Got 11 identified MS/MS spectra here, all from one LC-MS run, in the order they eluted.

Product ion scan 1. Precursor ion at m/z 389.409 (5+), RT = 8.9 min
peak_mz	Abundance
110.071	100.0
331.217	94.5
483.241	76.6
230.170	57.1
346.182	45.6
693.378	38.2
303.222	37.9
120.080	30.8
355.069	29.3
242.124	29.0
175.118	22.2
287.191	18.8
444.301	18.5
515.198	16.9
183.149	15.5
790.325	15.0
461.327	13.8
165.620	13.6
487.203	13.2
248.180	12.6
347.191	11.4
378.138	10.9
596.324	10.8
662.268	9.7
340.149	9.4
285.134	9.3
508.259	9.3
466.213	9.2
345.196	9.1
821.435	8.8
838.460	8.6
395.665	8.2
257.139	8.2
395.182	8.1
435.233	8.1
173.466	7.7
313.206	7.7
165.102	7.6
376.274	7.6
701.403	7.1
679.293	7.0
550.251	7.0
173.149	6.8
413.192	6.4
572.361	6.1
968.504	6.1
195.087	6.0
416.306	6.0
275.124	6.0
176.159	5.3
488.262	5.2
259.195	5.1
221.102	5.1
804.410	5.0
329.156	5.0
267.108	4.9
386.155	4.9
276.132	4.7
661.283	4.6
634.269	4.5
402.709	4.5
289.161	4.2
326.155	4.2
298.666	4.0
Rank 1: [TMT6plex]-TLQEHHFQPIHGNR (confidence 0.99)
Mods: a TMT 6/10/11-plex tag on the N-terminus | Matched intensity: 70% | Order not shown by the fragments: none
Assignments: H immonium at 110.07, b1 at 331.22, y4 at 483.24, cleaved tag at 230.17, y3 at 346.18, y6 at 693.38, a1 at 303.22, F immonium at 120.08, y4^2 at 242.12, y1 at 175.12, b2 at 444.30, y6^2 at 347.19, y5 at 596.32, int. HF at 285.13, y4-NH3 at 466.21, y7 at 821.44, b5 at 838.46, int. HF-CO at 257.14, b4 at 701.40, int. HHFQ at 550.25, int. HFQ at 413.19, b3 at 572.36, y8 at 968.50, int. HG at 195.09, a2 at 416.31, int. HH at 275.12, b6^2 at 488.26, y7-NH3 at 804.41, y3-NH3 at 329.16, int. EH at 267.11, int. FQ at 276.13, y7-NH3^2 at 402.71, y2 at 289.16, y5^2 at 298.67

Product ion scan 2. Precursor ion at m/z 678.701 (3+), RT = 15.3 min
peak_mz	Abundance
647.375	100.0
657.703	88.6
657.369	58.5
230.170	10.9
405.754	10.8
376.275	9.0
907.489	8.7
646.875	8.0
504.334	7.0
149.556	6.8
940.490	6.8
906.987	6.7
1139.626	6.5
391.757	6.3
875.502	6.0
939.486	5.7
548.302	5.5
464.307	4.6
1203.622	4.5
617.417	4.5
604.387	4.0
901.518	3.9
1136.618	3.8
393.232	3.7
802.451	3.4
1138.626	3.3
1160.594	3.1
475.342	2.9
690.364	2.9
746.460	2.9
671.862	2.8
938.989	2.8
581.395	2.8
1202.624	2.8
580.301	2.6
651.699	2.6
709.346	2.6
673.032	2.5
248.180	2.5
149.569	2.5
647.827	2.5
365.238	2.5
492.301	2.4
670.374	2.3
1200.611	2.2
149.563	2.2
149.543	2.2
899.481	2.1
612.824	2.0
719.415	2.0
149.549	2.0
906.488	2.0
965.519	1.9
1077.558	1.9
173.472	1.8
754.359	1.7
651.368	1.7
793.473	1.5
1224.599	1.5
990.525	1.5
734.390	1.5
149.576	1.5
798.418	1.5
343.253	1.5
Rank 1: [TMT6plex]-IVRPDM[Oxidation]SDEEIQK[TMT6plex] (confidence 0.90)
Mods: a TMT 6/10/11-plex tag on the N-terminus, oxidation on M6 and a TMT 6/10/11-plex tag on K13 | Matched intensity: 47% | Order not shown by the fragments: V2-D5
Assignments: parent-CH4SO^3+i at 657.70, parent-CH4SO^3 at 657.37, cleaved tag at 230.17, b5^2 at 405.75, y1 at 376.28, y2 at 504.33, y5 at 875.50, y3 at 617.42, y8-CH4SO at 1160.59, y4 at 746.46, b3-NH3 at 581.40, b8^2 at 580.30, b10^2 at 709.35, parent-NH3^3 at 673.03, y7 at 1077.56, b5-NH3 at 793.47, y8 at 1224.60, y6 at 990.53, b1 at 343.25

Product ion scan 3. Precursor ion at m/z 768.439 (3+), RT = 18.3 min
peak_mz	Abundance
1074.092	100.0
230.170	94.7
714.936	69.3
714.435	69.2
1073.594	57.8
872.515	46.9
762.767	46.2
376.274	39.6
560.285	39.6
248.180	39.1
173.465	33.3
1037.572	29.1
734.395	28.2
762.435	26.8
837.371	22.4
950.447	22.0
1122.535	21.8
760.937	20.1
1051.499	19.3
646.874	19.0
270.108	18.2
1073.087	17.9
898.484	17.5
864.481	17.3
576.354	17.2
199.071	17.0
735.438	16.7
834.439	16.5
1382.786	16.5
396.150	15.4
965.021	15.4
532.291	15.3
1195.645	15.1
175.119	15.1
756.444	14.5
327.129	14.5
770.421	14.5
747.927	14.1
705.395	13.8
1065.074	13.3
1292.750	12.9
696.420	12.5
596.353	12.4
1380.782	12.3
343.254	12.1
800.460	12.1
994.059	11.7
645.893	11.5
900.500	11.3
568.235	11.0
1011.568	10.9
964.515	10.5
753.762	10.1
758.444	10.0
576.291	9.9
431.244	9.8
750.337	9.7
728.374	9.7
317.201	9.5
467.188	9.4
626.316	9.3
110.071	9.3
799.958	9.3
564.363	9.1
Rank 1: [TMT6plex]-SNEPLQITK[TMT6plex]EEAEK[TMT6plex] (confidence 0.99)
Mods: a TMT 6/10/11-plex tag on the N-terminus, a TMT 6/10/11-plex tag on K9 and a TMT 6/10/11-plex tag on K14 | Matched intensity: 40% | Order not shown by the fragments: P4-L5, A12-E13
Assignments: cleaved tag at 230.17, y11^2 at 872.52, parent-NH3^3 at 762.77, y1 at 376.27, b3 at 560.29, parent-H2O^3 at 762.44, y7^2 at 646.87, b6 at 898.48, b11^2 at 864.48, y3 at 576.35, b9^2 at 735.44, y5 at 834.44, b13^2+i at 965.02, a3 at 532.29, b5 at 770.42, y4 at 705.40, y7 at 1292.75, y6^2 at 596.35, b10^2+i at 800.46, y13^2 at 994.06, b7 at 1011.57, b13^2 at 964.52, y9-H2O^2 at 758.44, b2 at 431.24, b1 at 317.20, b10^2 at 799.96

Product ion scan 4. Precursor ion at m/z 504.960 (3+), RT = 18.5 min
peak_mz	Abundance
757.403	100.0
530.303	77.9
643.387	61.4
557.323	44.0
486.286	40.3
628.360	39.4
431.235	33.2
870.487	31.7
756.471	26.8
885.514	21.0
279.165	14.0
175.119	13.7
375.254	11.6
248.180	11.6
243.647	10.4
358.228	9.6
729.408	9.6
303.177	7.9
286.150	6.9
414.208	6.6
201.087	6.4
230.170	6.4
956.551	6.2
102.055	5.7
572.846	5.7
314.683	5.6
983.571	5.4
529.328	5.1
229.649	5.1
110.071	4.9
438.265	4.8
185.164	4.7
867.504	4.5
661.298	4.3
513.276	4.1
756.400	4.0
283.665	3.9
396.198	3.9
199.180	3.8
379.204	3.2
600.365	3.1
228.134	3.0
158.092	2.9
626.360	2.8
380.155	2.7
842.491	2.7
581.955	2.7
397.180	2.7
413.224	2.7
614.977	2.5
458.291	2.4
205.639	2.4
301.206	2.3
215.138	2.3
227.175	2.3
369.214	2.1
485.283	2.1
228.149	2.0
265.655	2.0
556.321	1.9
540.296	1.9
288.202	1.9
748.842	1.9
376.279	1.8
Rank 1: [TMT6plex]-QQAAELLVQQR (confidence 0.99)
Mods: a TMT 6/10/11-plex tag on the N-terminus | Matched intensity: 82% | Order not shown by the fragments: none
Assignments: b5 at 757.40, y4 at 530.30, y5 at 643.39, b3 at 557.32, b2 at 486.29, b4 at 628.36, y3 at 431.24, b6 at 870.49, y6 at 756.47, y7 at 885.51, y1 at 175.12, b1 at 358.23, a5 at 729.41, y2 at 303.18, y2-NH3 at 286.15, y3-NH3 at 414.21, int. AE at 201.09, cleaved tag at 230.17, y8 at 956.55, E immonium at 102.06, b7 at 983.57, a3 at 529.33, y7-H2O at 867.50, y4-NH3 at 513.28, int. LL-CO at 199.18, a4 at 600.37, int. VQ at 228.13, y1-NH3 at 158.09, y5-NH3 at 626.36, a6 at 842.49, y3-H2O at 413.22, a2 at 458.29, int. LL at 227.18, y4^2 at 265.66, b3-NH3 at 540.30

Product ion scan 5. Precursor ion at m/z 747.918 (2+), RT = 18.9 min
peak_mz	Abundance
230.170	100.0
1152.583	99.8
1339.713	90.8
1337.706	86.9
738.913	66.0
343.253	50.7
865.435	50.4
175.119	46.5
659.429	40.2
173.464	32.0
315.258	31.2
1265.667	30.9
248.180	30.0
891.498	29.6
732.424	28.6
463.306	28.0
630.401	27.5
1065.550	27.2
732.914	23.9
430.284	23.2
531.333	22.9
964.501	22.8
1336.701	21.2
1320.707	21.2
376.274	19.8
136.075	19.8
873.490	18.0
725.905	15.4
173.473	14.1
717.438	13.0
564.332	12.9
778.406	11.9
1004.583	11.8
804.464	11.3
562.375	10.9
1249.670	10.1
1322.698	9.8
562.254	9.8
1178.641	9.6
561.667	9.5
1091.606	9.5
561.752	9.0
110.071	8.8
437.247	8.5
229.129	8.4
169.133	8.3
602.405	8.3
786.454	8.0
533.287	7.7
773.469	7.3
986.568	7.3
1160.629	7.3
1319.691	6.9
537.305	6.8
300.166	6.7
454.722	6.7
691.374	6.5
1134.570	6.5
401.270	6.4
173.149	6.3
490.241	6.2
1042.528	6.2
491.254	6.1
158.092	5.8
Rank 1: [TMT6plex]-LSTVSSSISSAAR (confidence 0.99)
Mods: a TMT 6/10/11-plex tag on the N-terminus | Matched intensity: 56% | Order not shown by the fragments: none
Assignments: cleaved tag at 230.17, y12 at 1152.58, parent-H2O^2 at 738.91, b1 at 343.25, y9 at 865.44, y1 at 175.12, a1 at 315.26, b7 at 891.50, b4 at 630.40, y11 at 1065.55, b2 at 430.28, b3 at 531.33, y10 at 964.50, b12 at 1320.71, b7-H2O at 873.49, b5 at 717.44, y8 at 778.41, b8 at 1004.58, b6 at 804.46, b11 at 1249.67, b10 at 1178.64, b9 at 1091.61, y2-NH3 at 229.13, a4 at 602.41, b6-H2O at 786.45, y11^2 at 533.29, b8-H2O at 986.57, b10-H2O at 1160.63, y3-NH3 at 300.17, y7 at 691.37, y12-H2O at 1134.57, y5 at 491.25, y1-NH3 at 158.09

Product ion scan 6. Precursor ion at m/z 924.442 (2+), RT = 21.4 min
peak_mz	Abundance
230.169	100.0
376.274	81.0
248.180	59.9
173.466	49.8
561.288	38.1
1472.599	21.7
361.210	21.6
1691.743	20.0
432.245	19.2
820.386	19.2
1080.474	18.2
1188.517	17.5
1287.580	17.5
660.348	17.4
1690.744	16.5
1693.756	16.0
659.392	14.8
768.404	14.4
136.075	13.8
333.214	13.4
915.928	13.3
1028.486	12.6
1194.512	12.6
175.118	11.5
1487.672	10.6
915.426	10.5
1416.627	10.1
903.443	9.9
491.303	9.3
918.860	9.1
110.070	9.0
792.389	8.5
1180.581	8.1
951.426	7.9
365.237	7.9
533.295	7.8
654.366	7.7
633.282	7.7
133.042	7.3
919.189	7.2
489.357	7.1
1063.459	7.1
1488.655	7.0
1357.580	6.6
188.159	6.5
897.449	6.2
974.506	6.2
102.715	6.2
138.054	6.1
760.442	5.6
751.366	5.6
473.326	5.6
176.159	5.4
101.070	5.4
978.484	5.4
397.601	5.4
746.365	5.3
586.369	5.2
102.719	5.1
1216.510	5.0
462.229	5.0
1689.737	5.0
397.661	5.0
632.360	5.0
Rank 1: [TMT6plex]-MAEVC[Carbamidomethyl]MENYDK[TMT6plex] (confidence 0.99)
Mods: a TMT 6/10/11-plex tag on the N-terminus, carbamidomethylation on C5 and a TMT 6/10/11-plex tag on K11 | Matched intensity: 60% | Order not shown by the fragments: none
Assignments: cleaved tag at 230.17, y1 at 376.27, b3 at 561.29, b10 at 1472.60, b1 at 361.21, b2 at 432.25, b5 at 820.39, b7 at 1080.47, y7 at 1188.52, y8 at 1287.58, b4 at 660.35, y4 at 768.40, Y immonium at 136.08, a1 at 333.21, parent-NH3^2 at 915.93, y6 at 1028.49, b8 at 1194.51, y10 at 1487.67, parent-H2O^2 at 915.43, y9 at 1416.63, y2 at 491.30, a5 at 792.39, b6 at 951.43, a3 at 533.30, y3 at 654.37, C(cam) immonium at 133.04, b9 at 1357.58, y5 at 897.45, a4 at 632.36

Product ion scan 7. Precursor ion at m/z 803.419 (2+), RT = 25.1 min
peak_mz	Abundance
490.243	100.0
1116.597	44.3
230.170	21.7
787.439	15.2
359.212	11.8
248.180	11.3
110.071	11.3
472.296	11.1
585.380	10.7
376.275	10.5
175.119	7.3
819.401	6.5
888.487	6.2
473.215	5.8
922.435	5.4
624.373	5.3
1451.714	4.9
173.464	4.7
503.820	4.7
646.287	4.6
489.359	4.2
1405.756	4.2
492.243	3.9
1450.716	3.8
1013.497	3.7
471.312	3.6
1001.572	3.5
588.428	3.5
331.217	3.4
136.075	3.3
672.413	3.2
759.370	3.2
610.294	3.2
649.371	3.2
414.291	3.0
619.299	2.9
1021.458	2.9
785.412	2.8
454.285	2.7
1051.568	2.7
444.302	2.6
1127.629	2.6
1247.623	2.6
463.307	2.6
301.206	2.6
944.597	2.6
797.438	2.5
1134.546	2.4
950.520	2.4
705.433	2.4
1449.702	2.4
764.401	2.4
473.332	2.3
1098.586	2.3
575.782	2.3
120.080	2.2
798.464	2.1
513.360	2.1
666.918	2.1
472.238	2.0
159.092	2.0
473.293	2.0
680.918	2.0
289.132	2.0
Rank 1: [TMT6plex]-ELLSDTIDPSMR (confidence 0.99)
Mods: a TMT 6/10/11-plex tag on the N-terminus | Matched intensity: 64% | Order not shown by the fragments: P9-M11
Assignments: y4 at 490.24, b8 at 1116.60, cleaved tag at 230.17, b5 at 787.44, b1 at 359.21, b2 at 472.30, b3 at 585.38, y1 at 175.12, y7 at 819.40, b6 at 888.49, y4-NH3 at 473.22, b7 at 1001.57, a1 at 331.22, b4 at 672.41, y9 at 1021.46, b2-H2O at 454.29, a2 at 444.30, y11 at 1247.62, y10 at 1134.55, b8-H2O at 1098.59, y4-H2O at 472.24, y2-NH3 at 289.13

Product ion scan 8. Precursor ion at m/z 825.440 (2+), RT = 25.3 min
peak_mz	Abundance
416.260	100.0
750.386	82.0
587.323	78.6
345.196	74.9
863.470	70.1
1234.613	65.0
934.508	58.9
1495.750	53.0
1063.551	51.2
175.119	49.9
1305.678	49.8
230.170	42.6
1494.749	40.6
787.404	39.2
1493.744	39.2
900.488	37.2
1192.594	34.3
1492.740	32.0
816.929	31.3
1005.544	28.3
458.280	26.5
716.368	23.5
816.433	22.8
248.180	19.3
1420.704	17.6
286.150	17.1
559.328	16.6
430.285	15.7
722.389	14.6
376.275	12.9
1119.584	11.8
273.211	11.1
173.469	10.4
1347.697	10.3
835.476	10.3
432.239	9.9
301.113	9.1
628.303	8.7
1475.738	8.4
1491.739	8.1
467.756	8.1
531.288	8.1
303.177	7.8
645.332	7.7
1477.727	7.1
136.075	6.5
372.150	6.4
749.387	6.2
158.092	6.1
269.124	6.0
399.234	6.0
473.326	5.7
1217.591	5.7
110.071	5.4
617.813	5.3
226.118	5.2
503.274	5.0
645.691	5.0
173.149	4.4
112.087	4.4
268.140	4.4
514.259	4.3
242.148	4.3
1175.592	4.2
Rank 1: [TMT6plex]-DLEYLAANDLQR (confidence 0.99)
Mods: a TMT 6/10/11-plex tag on the N-terminus | Matched intensity: 77% | Order not shown by the fragments: none
Assignments: y3 at 416.26, b4 at 750.39, b3 at 587.32, b1 at 345.20, b5 at 863.47, b9 at 1234.61, b6 at 934.51, y9 at 1063.55, y1 at 175.12, y11 at 1305.68, cleaved tag at 230.17, y7 at 787.40, y8 at 900.49, y10 at 1192.59, parent-NH3^2 at 816.93, b7 at 1005.54, b2 at 458.28, y6 at 716.37, parent-H2O^2 at 816.43, y2-NH3 at 286.15, a3 at 559.33, a2 at 430.29, a4 at 722.39, b8 at 1119.58, b10 at 1347.70, a5 at 835.48, int. AND at 301.11, y5-NH3 at 628.30, y4 at 531.29, y2 at 303.18, y5 at 645.33, Y immonium at 136.08, int. AAND at 372.15, y1-NH3 at 158.09, y3-NH3 at 399.23, b9-NH3 at 1217.59, R-NH3 immonium at 112.09, y4-NH3 at 514.26, int. LQ at 242.15

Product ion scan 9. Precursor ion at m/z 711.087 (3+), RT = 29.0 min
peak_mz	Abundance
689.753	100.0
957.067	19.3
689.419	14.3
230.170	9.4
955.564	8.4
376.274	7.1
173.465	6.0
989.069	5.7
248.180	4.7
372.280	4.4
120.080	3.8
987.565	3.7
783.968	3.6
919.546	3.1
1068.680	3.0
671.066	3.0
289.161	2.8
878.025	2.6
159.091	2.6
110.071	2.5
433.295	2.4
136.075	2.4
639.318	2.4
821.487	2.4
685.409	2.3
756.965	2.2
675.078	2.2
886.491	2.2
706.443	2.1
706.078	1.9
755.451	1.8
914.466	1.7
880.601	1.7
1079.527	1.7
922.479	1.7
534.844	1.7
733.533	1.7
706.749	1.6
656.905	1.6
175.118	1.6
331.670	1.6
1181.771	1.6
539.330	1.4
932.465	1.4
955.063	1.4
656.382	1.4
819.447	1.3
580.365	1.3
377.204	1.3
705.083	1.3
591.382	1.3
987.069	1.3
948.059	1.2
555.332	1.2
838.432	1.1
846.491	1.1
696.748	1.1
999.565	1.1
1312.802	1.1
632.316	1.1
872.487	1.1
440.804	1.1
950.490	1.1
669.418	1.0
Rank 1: [TMT6plex]-M[Oxidation]IETVMLSTFK[TMT6plex]K[TMT6plex] (confidence 0.90)
Mods: a TMT 6/10/11-plex tag on the N-terminus, oxidation on M1, a TMT 6/10/11-plex tag on K11 and a TMT 6/10/11-plex tag on K12 | Matched intensity: 56% | Order not shown by the fragments: S8-T9
Assignments: parent-CH4SO^3 at 689.75, cleaved tag at 230.17, y1 at 376.27, F immonium at 120.08, y5 at 1068.68, y11^2 at 878.03, y10^2 at 821.49, y9^2 at 756.97, b6-CH4SO at 886.49, y8^2 at 706.44, b5-CH4SO at 755.45, y3 at 880.60, y5^2 at 534.84, y2 at 733.53, y7^2 at 656.91, y6 at 1181.77, b6-H2O at 932.47, b4-CH4SO at 656.38, b5 at 819.45, b1 at 377.20, parent-H2O^3 at 705.08, y6^2 at 591.38, b3-CH4SO at 555.33, y7 at 1312.80, y3^2 at 440.80, b6 at 950.49

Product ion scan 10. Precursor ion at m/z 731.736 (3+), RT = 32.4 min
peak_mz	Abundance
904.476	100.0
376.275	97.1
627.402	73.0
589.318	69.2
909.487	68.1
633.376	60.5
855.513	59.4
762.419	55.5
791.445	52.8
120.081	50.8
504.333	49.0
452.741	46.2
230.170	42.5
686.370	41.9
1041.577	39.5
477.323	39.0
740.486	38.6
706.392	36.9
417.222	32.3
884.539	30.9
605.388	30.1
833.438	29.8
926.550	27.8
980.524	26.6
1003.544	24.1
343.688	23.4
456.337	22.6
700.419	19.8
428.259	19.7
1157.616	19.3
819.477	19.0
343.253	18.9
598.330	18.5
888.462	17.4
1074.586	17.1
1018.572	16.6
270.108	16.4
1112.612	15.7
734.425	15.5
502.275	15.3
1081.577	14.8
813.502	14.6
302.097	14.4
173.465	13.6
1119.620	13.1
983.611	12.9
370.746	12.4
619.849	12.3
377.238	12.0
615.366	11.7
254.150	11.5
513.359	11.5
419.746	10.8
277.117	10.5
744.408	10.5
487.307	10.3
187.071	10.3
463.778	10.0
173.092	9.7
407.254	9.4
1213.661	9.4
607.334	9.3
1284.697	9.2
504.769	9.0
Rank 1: [TMT6plex]-FPDPFAVATINGEQTK[TMT6plex] (confidence 0.99)
Mods: a TMT 6/10/11-plex tag on the N-terminus and a TMT 6/10/11-plex tag on K16 | Matched intensity: 37% | Order not shown by the fragments: P2-D3, I10-N11, E13-Q14
Assignments: b6 at 904.48, y1 at 376.28, b3 at 589.32, y5 at 791.45, F immonium at 120.08, cleaved tag at 230.17, b4 at 686.37, y2 at 477.32, b5 at 833.44, b7 at 1003.54, b9-H2O at 1157.62, y6-NH3 at 888.46, b8 at 1074.59, y7 at 1018.57, y4 at 734.43, y8 at 1119.62, b1 at 377.24

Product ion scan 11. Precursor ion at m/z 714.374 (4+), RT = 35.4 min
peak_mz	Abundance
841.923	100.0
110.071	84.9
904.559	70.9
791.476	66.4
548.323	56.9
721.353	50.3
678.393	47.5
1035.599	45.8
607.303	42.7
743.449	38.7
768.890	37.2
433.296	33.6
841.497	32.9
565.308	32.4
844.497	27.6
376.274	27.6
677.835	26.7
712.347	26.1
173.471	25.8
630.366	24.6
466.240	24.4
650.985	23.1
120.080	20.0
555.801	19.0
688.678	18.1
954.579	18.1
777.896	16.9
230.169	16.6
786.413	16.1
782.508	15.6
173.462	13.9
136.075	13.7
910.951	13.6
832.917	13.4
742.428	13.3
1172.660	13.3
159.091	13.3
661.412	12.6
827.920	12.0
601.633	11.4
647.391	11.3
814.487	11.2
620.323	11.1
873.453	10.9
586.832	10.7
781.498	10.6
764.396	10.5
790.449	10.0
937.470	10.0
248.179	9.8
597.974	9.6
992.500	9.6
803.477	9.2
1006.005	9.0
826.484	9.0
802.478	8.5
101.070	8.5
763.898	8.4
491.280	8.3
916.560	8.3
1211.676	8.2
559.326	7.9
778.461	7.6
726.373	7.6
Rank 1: [TMT6plex]-LSEALTHEEDSLQHMLLLVGFSR (confidence 0.90)
Mods: a TMT 6/10/11-plex tag on the N-terminus | Matched intensity: 67% | Order not shown by the fragments: L1-E3, G20-R23
Assignments: b13^2 at 841.92, H immonium at 110.07, y8 at 904.56, y7 at 791.48, b11^2 at 721.35, y6 at 678.39, y9 at 1035.60, b14^3 at 607.30, b5 at 743.45, b12-H2O^2 at 768.89, y5 at 565.31, b6 at 844.50, b10^2 at 677.84, b11-H2O^2 at 712.35, b4 at 630.37, y4 at 466.24, b15^3 at 650.99, F immonium at 120.08, b8^2 at 555.80, b16^3 at 688.68, b12^2 at 777.90, cleaved tag at 230.17, b13-H2O^2 at 832.92, y10 at 1172.66, b9^2 at 620.32, y10^2 at 586.83, y16^2 at 937.47, y17^2 at 1006.01, b6-H2O at 826.48, Q immonium at 101.07, b7^2 at 491.28, b3 at 559.33, b17^3 at 726.37

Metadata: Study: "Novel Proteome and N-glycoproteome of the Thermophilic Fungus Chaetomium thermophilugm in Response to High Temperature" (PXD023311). The sample was obtained from Thermochaetoides thermophila. Conditions of this sample: strain: CGMCC 3.17990; material: mycelium; medium: CCM medium; time: 3 days growth; temperature: 30, 50 and 55 °C mixed in one TMT set; fraction: 9. Proteins were subjected to digestion with trypsin. For these measurements the instrument was Q Exactive Plus and fragmentation was done by HCD.